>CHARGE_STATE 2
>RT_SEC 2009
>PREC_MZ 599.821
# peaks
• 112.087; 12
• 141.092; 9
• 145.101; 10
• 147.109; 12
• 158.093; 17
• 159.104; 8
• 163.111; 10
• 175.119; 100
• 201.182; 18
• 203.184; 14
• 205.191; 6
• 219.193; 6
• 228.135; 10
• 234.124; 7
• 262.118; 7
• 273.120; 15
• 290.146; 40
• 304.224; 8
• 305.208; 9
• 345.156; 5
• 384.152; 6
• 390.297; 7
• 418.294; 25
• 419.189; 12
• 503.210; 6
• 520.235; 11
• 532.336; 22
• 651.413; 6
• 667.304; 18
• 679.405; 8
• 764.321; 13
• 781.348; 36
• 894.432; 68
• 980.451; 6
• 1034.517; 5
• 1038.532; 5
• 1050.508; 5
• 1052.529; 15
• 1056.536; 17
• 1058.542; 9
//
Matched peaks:
| m/z | ion |
|---|---|
| 175.119 | y1 +R |
| 290.146 | y2 +D |
| 419.189 | y3 +E |
| 520.235 | y4 +T |
| 667.304 | y5 +F |
| 781.348 | y6 +N |
| 418.294 | b1 +(itraq8)-I |
| 532.336 | b2 +N |
| 679.405 | b3 +F |
| 158.093 | y1-NH3 |
| 273.120 | y2-NH3 |
| 503.210 | y4-NH3 |
| 764.321 | y6-NH3 |
| 390.297 | a1 |
| 651.413 | a3 |
| 234.124 | internal-NF-CO |
| 262.118 | internal-NF |
| 112.087 | immonium R-NH3 |
Best candidate: (itraq8)-INFTEDR, 99%
Modifications: an iTRAQ 8-plex tag on the N-terminus | Monoisotopic mass: 1197.6297 Da | Explained intensity: 58% | Bond coverage: 6 of 6 | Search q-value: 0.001

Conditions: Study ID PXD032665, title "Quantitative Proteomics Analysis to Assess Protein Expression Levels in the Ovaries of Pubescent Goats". Taxon: Capra hircus. The sample: strain: Anhui white goat; material: ovary; itraq mix: prepubertal and pubertal ovaries. The protease here was trypsin. The measurements were made on Q Exactive HF.